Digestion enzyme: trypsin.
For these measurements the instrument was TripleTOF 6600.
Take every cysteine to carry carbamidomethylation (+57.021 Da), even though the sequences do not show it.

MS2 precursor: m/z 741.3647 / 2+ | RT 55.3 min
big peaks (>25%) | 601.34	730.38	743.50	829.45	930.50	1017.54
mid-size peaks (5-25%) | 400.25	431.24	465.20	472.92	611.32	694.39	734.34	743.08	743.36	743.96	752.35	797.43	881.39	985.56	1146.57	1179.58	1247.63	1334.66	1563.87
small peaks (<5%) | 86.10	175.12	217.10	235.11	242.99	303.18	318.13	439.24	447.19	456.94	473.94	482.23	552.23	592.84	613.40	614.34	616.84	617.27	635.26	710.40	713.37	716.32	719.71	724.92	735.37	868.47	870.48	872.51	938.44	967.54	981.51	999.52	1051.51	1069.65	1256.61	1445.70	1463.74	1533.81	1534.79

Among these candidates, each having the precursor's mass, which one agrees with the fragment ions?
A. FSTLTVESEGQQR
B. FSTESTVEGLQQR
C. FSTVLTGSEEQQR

B. Matching the b and y ions to the spectrum gives 8 for A, 17 for B and 8 for C.

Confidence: 0.99
Annotation: Imm-L/I at 86.10, y1 at 175.12, b2-H2O at 217.10, b2 at 235.11, y2 at 303.18, int(STE) at 318.13, y3 at 431.24, b4-H2O at 447.19, b4 at 465.20, b5 at 552.23, y5 at 601.34, b6-H2O at 635.26, y6-NH3 at 713.37, y6 at 730.38, b7-H2O at 734.34, b7 at 752.35, y7 at 829.45, b8 at 881.39, y8 at 930.50, y9-H2O at 999.52, y9 at 1017.54, b10 at 1051.51, y10 at 1146.57, y11 at 1247.63, y12 at 1334.66